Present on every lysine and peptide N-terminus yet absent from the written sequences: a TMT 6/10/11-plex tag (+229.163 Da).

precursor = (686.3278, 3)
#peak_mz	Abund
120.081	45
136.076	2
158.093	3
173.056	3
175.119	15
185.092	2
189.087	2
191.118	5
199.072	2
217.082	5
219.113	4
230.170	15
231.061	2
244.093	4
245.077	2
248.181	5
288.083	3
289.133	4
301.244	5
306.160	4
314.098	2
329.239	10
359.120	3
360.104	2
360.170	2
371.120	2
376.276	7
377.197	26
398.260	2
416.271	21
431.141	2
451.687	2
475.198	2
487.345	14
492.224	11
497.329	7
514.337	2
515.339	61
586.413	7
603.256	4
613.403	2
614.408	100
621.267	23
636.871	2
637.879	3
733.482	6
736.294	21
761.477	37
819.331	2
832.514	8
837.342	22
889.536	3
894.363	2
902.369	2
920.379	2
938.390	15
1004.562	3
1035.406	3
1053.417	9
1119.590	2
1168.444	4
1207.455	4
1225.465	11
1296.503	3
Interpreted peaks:
* 120.081 = Imm-F
* 158.093 = y1-NH3
* 173.056 = GD internal
* 175.119 = y1
* 189.087 = DT-CO internal
* 191.118 = FA-CO internal
* 199.072 = DT-H2O internal
* 217.082 = DT internal
* 219.113 = FA internal
* 230.170 = intact tag
* 231.061 = DD internal
* 244.093 = AGD internal
* 245.077 = DE internal
* 288.083 = GDD internal
* 289.133 = y2-NH3
* 301.244 = a1
* 306.160 = y2
* 329.239 = b1
* 359.120 = AGDD internal
* 360.104 = DED internal
* 360.170 = y3-NH3
* 377.197 = y3
* 398.260 = b2-H2O
* 416.271 = b2
* 431.141 = DEDA internal
* 475.198 = y4-NH3
* 487.345 = a3
* 492.224 = y4
* 497.329 = b3-H2O
* 515.339 = b3
* 586.413 = a4
* 603.256 = y5-H2O
* 614.408 = b4
* 621.267 = y5
* 733.482 = a5
* 736.294 = y6
* 761.477 = b5
* 819.331 = y7-H2O
* 832.514 = b6
* 837.342 = y7
* 889.536 = b7
* 920.379 = y8-H2O
* 938.390 = y8
* 1004.562 = b8
* 1035.406 = y9-H2O
* 1053.417 = y9
* 1119.590 = b9
* 1168.444 = y10
* 1207.455 = y11-H2O
* 1225.465 = y11
* 1296.503 = y12
Best candidate: VSVVFAGDDTTDEDAMR [99%]
Modified residues: only the fixed ones
Molecular formula: C83[13C]4H138N21[15N]O33S
Monoisotopic mass: 2055.9622 Da
Matched intensity: 94%
Taxon: Drosophila melanogaster
Observed mass: 2055.962 Da
Order not shown by the fragments: none

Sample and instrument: The sample comes from Drosophila melanogaster. Conditions of this sample: run type: fraction series; strain: w1118; material: thorax (skeletal muscle), male; mixed conditions: age 1 week and 8 weeks; fraction: 15. The proteins were cleaved with trypsin. Instrument = Orbitrap Fusion; fragmentation = HCD.